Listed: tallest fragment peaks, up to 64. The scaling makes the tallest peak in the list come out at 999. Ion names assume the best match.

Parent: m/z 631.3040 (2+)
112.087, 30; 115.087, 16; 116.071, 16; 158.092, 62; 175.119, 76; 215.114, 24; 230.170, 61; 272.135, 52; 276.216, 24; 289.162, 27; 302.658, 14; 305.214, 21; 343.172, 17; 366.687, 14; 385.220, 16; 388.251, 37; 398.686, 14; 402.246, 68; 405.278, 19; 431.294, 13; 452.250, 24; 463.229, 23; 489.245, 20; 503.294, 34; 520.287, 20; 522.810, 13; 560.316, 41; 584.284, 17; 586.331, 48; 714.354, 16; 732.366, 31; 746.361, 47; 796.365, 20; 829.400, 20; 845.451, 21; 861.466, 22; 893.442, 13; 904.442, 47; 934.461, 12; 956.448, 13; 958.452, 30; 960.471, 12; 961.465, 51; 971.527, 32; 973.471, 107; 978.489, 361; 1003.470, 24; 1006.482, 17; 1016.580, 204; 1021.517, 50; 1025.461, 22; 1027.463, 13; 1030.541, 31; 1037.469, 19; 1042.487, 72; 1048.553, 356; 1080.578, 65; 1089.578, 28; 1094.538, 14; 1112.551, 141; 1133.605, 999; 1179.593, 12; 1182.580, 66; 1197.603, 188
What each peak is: 175.12 = y1 +R | 289.16 = y3 +GG | 402.25 = y4 +L | 503.29 = y5 +T | 452.25 = b1 +(tmtpro)-M(ox) | 158.09 = y1-NH3 | 215.11 = y2-NH3 | 272.14 = y3-NH3 | 385.22 = y4-NH3 | 586.33 = y6-CH4SO | 746.36 = y7-CH4SO | 796.37 = b4-CH4SO | 584.28 = a2 | 112.09 = Imm-R-NH3 | 305.21 = tag ion
Rank 1: (tmtpro)-M(ox)C(cam)M(ox)TLGGR
P(correct): 90%
Modified residues: a TMTpro tag on the N-terminus, oxidation on M1, carbamidomethylation on C2 and oxidation on M3
Chemical formula: C43[13C]7H89N13[15N]2O16S3
Monoisotopic mass: 1260.5949 Da
Error: -1.2 ppm
Backbone bonds with an ion: 5 of 7
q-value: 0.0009
Source protein: Mitochondrial inner membrane m-AAA protease component AFG3L2 (AFG3L2, Q9Y4W6)
Protein positions: 625-632
Taxon: Homo sapiens
Precursor neutral mass: 1260.593 Da
Order not fixed by the main ion series: C2-M3

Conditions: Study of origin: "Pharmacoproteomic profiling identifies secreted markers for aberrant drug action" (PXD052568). Material from Homo sapiens was analysed. The sample: strain: HepaRG. The proteins underwent trypsin digestion.